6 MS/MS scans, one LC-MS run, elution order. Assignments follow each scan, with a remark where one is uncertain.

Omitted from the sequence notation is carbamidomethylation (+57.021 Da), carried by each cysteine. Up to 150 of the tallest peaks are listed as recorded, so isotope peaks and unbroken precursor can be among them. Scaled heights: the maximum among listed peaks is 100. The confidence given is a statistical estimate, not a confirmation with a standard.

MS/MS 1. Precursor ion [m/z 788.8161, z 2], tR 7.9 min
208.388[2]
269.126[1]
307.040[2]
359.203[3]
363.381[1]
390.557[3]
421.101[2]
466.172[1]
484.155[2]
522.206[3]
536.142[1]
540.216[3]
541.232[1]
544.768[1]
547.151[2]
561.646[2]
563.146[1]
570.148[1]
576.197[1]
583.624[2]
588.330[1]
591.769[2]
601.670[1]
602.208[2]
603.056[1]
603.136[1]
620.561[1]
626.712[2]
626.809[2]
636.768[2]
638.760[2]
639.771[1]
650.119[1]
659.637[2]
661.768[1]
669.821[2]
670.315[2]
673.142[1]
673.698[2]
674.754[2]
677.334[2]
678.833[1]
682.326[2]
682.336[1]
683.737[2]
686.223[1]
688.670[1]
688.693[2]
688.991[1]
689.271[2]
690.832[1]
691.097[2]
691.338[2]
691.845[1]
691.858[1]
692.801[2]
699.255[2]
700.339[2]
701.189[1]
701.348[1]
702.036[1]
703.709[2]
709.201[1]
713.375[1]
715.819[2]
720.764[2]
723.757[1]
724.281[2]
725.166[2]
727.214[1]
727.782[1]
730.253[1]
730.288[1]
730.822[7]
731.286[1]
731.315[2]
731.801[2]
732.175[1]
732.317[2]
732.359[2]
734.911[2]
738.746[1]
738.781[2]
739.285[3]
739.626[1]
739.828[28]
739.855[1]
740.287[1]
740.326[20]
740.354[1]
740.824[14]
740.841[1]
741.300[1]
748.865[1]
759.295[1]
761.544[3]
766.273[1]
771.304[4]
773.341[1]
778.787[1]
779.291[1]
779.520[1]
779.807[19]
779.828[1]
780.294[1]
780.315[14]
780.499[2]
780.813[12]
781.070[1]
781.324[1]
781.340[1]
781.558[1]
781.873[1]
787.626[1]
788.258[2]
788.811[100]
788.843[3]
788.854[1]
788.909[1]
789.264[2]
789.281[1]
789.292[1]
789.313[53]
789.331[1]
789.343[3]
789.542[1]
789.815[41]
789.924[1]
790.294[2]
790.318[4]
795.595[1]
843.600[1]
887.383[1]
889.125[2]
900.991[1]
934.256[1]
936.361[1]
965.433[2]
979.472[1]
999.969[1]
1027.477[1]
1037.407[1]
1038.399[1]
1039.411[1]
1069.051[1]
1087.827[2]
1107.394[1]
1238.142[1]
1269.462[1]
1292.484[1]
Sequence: ERPS(+79.97)SREDT(+79.97)PSR
Chance of being right: 0.50
Other contenders: ERPSS(+79.97)REDT(+79.97)PSR, probability 0.25; ERPSSREDT(+79.97)PS(+79.97)R, probability 0.05
Taxon: Homo sapiens
Precursor neutral mass: 1575.618 Da
Fragment ions (first sequence): 269.126: b2-NH3; 359.203: y3; 522.206: y4-H2O; 540.216: y4; 724.281: y11 2+; 739.828: precursor-H3PO4 2+; 740.326: precursor-H3PO4 2+ iso1; 740.824: precursor-H3PO4 2+ iso2; 766.273: y6-H2O; 779.807: precursor-H2O 2+; 780.315: precursor-H2O 2+ iso1; 780.813: precursor-H2O 2+ iso2; 788.811: precursor 2+; 1037.407: b8

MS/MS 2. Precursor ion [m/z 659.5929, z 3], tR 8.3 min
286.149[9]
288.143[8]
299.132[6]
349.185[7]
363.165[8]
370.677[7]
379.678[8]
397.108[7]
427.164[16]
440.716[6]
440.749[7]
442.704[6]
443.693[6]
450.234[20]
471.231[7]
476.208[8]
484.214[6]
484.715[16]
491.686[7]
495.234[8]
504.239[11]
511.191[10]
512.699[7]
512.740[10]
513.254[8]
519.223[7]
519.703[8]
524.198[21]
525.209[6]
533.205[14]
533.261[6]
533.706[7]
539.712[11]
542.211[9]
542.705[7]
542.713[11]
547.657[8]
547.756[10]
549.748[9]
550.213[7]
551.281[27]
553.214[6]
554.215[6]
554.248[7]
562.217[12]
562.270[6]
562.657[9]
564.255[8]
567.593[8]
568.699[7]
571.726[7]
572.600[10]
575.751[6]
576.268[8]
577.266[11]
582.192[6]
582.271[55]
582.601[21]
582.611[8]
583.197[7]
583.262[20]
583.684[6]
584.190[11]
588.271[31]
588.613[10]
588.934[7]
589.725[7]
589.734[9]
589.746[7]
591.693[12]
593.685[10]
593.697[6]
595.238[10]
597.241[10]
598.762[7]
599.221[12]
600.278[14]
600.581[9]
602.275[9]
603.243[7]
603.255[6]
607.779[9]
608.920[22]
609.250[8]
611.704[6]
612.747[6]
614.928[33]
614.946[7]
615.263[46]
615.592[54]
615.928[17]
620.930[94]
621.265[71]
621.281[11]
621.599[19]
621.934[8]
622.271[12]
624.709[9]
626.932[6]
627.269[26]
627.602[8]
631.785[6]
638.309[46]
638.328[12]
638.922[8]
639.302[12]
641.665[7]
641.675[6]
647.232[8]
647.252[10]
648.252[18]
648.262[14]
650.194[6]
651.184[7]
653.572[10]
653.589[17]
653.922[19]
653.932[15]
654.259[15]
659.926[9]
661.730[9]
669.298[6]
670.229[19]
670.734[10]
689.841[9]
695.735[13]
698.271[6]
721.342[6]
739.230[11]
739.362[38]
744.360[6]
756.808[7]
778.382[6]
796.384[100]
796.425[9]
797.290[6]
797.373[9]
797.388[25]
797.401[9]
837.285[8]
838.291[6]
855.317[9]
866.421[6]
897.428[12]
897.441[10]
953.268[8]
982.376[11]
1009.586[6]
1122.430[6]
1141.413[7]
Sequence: S(+79.97)RTGSES(+79.97)SQTGTSTTSSR
Chance of being right: 0.20
Other contenders: S(+79.97)RTGSESS(+79.97)QTGTSTTSSR, probability 0.20; SRTGS(+79.97)ES(+79.97)SQTGTSTTSSR, probability 0.20; SRTGS(+79.97)ESS(+79.97)QTGTSTTSSR, probability 0.15
Precursor neutral mass: 1975.757 Da
Fragment ions (first sequence): 349.185: y3; 450.234: y4; 471.231: b5-H3PO4; 491.686: b9-H3PO4 2+; 504.239: y10-H2O 2+; 513.254: y10 2+; 542.211: b10-H3PO4 2+; 542.713: b10-H3PO4 2+ iso1; 547.756: y11-H2O 2+; 551.281: y5; 582.192: b10-H2O 2+; 600.278: b6-H3PO4; 621.281: y6-NH3; 626.932: precursor-H3PO4 3+; 638.309: y6; 653.589: precursor-H2O 3+; 653.922: precursor-H2O 3+ iso1; 654.259: precursor-H2O 3+ iso2; 670.229: b12 2+; 670.734: b12 2+ iso1; 721.342: y7-H2O; 739.362: y7; 778.382: y8-H2O; 796.384: y8; 897.428: y9; 982.376: b9-H3PO4

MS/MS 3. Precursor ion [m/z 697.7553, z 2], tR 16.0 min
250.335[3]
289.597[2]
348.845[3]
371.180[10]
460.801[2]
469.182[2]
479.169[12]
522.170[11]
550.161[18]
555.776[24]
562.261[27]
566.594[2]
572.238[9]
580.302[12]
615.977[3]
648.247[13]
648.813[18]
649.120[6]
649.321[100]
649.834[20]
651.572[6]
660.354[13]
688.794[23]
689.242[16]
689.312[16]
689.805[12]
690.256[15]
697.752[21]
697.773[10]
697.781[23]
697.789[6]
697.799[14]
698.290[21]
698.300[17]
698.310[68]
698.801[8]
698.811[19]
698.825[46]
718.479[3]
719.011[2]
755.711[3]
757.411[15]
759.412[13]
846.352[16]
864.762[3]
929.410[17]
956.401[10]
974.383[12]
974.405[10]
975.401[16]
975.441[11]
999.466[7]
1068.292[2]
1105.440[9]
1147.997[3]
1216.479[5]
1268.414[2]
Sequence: CEMETEY(+79.97)QPK
Chance of being right: 0.85
Mods: phosphorylation on Y7
Matched intensity: 11%
Bonds covered: 3 of 9
Taxon: Homo sapiens
Precursor neutral mass: 1393.496 Da
Fragment ions: 522.170: a4; 550.161: b4; 689.242: precursor-NH3 2+; 697.752: precursor 2+; 974.383: y7; 1105.440: y8; 1216.479: y9-H2O

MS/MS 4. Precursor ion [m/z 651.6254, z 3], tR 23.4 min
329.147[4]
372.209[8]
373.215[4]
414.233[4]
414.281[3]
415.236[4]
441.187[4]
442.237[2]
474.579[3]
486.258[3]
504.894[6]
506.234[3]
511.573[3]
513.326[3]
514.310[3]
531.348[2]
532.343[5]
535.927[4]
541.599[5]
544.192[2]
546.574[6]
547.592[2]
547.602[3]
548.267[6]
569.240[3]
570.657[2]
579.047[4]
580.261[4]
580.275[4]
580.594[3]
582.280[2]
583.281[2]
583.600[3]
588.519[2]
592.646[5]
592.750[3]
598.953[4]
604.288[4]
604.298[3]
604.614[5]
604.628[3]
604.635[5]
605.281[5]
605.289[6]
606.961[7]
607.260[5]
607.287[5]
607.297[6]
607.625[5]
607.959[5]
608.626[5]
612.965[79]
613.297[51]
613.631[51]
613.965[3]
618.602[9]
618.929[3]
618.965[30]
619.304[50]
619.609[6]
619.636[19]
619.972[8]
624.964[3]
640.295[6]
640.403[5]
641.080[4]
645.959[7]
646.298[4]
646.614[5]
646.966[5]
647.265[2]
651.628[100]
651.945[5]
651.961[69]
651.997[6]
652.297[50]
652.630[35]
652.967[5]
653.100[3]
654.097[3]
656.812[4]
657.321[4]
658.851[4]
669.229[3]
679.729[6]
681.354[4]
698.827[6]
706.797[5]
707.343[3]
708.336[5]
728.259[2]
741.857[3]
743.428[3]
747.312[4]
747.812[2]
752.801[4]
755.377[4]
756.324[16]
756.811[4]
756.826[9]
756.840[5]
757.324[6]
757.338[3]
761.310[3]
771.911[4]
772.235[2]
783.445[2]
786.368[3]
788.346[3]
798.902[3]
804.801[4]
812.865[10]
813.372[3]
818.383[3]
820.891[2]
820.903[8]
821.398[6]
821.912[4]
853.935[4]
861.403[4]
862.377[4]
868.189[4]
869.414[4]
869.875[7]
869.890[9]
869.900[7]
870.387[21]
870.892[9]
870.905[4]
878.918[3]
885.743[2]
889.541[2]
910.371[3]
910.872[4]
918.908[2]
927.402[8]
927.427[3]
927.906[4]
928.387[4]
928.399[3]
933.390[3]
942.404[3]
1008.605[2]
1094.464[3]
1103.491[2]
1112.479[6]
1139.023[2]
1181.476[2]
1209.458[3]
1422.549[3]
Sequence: VDNLTY(+79.97)RTS(+79.97)PDSLRR
Chance of being right: 0.75
Other contenders: VDNLTY(+79.97)RT(+79.97)SPDSLRR, probability 0.15
Taxon: Homo sapiens
Precursor neutral mass: 1951.854 Da
Fragment ions (first sequence): 329.147: b3; 372.209: y6 2+; 414.233: a4; 442.237: b4; 506.234: y8 2+; 513.326: y4-H2O; 514.310: y4-NH3; 580.261: y13 3+; 580.594: y13 3+ iso1; 618.602: y14 3+; 618.965: precursor-H3PO4 3+; 619.304: precursor-H3PO4 3+ iso1; 619.636: precursor-H3PO4 3+ iso2; 619.972: precursor-H3PO4 3+ iso3; 645.959: precursor-NH3 3+; 646.298: precursor-NH3 3+ iso1; 651.628: precursor 3+; 651.961: precursor 3+ iso1; 652.297: precursor 3+ iso2; 652.630: precursor 3+ iso3; 656.812: y10-H3PO4 2+; 707.343: y11-H3PO4 2+; 743.428: y6; 747.312: y11-H2O 2+; 747.812: y11-H2O 2+ iso1; 756.324: y11 2+; 756.826: y11 2+ iso1; 757.324: y11 2+ iso2; 812.865: y12 2+; 813.372: y12 2+ iso1; 820.903: y13-H3PO4 2+; 821.398: y13-H3PO4 2+ iso1; 869.890: y13 2+; 927.402: y14 2+; 927.906: y14 2+ iso1; 928.399: y14 2+ iso2; 942.404: b7; 1112.479: b9-H3PO4; 1422.549: b11

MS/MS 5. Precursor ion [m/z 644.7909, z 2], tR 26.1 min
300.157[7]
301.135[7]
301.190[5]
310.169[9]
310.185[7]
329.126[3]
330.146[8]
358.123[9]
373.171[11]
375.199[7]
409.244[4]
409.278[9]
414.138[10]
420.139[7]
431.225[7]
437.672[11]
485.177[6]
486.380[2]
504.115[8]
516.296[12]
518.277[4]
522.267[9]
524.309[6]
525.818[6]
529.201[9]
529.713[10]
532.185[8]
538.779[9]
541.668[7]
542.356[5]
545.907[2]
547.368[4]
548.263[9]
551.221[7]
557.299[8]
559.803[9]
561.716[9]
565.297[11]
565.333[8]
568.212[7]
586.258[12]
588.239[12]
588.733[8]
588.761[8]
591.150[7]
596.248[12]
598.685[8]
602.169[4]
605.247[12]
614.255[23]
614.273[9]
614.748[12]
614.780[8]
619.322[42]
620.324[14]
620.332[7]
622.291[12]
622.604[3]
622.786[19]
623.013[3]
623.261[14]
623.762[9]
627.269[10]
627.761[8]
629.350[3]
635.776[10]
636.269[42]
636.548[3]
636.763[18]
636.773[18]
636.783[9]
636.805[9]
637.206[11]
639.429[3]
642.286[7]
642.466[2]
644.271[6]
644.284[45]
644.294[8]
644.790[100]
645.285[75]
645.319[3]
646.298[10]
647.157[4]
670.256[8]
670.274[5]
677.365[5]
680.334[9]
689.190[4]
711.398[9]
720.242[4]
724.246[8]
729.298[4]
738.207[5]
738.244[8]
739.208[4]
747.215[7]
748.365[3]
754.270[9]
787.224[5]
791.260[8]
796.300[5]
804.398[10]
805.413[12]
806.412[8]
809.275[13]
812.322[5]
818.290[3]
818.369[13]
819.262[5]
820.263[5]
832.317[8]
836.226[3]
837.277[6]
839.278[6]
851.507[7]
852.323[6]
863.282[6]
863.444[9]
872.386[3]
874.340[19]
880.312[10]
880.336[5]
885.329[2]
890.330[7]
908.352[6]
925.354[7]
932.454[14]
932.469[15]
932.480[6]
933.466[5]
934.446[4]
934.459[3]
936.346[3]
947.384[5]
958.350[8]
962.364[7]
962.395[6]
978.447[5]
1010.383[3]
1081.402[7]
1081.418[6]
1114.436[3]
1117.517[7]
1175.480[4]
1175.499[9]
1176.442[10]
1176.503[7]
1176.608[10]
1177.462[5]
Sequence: IY(+79.97)GAGQPFAER
Chance of being right: 0.99
Mods: phosphorylation on Y2
Matched intensity: 24%
Bonds covered: 8 of 10
Taxon: Homo sapiens
Precursor neutral mass: 1287.567 Da
Fragment ions: 310.169: y5 2+; 329.126: a2; 375.199: y3; 414.138: b3; 485.177: b4; 522.267: y4; 588.239: y10 2+; 619.322: y5; 620.324: y5 iso1; 635.776: precursor-H2O 2+; 636.269: precursor-NH3 2+; 636.773: precursor-NH3 2+ iso1; 644.790: precursor 2+; 670.256: b6; 804.398: y7; 932.454: y9; 1114.436: b10; 1175.499: y10; 1176.503: y10 iso1

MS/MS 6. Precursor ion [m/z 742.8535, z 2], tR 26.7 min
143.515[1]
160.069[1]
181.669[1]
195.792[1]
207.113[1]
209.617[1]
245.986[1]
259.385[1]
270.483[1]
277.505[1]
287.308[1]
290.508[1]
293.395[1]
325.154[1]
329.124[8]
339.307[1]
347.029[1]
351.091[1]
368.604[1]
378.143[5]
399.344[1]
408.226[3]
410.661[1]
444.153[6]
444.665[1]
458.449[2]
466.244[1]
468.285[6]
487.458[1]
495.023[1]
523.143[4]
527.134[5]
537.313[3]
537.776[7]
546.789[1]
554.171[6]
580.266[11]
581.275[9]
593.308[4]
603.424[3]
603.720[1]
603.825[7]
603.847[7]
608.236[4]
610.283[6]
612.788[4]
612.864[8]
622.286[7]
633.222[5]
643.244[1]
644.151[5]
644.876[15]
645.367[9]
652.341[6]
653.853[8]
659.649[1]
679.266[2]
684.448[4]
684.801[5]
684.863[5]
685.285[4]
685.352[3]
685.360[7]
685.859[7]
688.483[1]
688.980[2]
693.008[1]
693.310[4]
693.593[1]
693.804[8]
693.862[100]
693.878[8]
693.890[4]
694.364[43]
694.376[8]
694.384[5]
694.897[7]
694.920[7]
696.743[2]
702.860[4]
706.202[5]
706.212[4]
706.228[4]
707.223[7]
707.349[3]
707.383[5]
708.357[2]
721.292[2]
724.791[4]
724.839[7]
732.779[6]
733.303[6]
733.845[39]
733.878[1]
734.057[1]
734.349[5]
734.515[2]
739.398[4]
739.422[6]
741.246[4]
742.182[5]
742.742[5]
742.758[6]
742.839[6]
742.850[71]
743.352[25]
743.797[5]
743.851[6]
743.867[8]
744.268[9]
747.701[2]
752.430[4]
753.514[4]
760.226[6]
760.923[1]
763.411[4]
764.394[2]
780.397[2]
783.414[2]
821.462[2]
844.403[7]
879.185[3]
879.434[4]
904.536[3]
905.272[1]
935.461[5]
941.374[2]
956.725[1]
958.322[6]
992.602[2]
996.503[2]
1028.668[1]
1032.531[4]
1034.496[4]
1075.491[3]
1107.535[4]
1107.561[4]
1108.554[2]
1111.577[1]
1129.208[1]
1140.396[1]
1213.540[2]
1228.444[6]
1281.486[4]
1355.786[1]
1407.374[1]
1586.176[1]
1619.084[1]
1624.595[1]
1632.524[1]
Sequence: T(+79.97)PVSGSLKS(+79.97)PVPR
Chance of being right: 0.85
Mods: phosphorylation on T1 and phosphorylation on S9
Matched intensity: 40%
Bonds covered: 5 of 12
Taxon: Homo sapiens
Precursor neutral mass: 1483.692 Da
Fragment ions: 378.143: b3; 468.285: y4; 537.313: y5-H3PO4; 603.825: y11 2+; 652.341: y12 2+; 693.862: precursor-H3PO4 2+; 694.364: precursor-H3PO4 2+ iso1; 733.845: precursor-H2O 2+; 734.349: precursor-H2O 2+ iso1; 742.850: precursor 2+; 743.352: precursor 2+ iso1; 743.851: precursor 2+ iso2; 752.430: b8-H3PO4; 1107.561: y10; 1213.540: b11

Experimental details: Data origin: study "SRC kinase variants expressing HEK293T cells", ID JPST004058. Sample source (organism): Homo sapiens. HEK293T cells expressing GFP-fused SRC kinase domain variants were compared with GFP-only control cells. Phosphopeptides were enriched and analysed by phosphoproteomics to study the effects of the variants. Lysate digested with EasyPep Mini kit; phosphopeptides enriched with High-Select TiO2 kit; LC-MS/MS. Experimental condition: strain: HEK293T; material: cell lysate; extract: TiO2 phosphopeptide enrichment. Digestion: trypsin.